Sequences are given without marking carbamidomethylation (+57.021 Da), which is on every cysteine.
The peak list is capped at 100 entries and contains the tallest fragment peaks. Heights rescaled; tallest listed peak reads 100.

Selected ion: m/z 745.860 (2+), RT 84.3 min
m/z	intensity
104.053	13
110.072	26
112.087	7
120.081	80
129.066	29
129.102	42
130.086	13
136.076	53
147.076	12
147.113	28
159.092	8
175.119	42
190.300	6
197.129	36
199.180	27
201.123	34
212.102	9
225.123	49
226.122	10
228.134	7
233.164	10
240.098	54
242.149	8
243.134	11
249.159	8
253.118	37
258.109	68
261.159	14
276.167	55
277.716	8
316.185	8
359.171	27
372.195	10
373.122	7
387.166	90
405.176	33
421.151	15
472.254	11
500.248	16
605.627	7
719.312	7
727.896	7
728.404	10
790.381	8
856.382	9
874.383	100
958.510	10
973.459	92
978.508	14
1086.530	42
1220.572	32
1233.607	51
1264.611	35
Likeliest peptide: EQFLVEPQEDTR
Reliability: 0.99
Calculated mass: 1489.7049 Da
Explained intensity: 53%
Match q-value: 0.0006
Source protein: Ubiquitin carboxyl-terminal hydrolase 11 (Usp11, Q99K46)
Location: 179-190
Species: Mus musculus
Neutral mass: 1489.705 Da
Residues the ladder does not order: E1-Q2, E6-D10
Assigned peaks:
m/z 112.087: R-NH3 immonium
m/z 120.081: F immonium
m/z 175.119: y(1)
m/z 233.164: FL-CO internal
m/z 240.098: b(2)-H2O
m/z 258.109: b(2)
m/z 261.159: FL internal
m/z 276.167: y(2)
m/z 387.166: b(3)-H2O
m/z 405.176: b(3)
m/z 500.248: b(4)-H2O
m/z 856.382: y(7)-H2O
m/z 874.383: y(7)
m/z 973.459: y(8)
m/z 1086.530: y(9)
m/z 1233.607: y(10)

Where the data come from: Sample organism: Mus musculus. Sample conditions: material: whole brain lysate immunoprecipitate; treatment: anti-Gαo IP, GTPγS; dose: 100 µM nucleotide; extract: gel plug in-gel tryptic digest. The enzyme used for digestion was trypsin. The measurements used Q Exactive Plus as the mass spectrometer and HCD for fragmentation.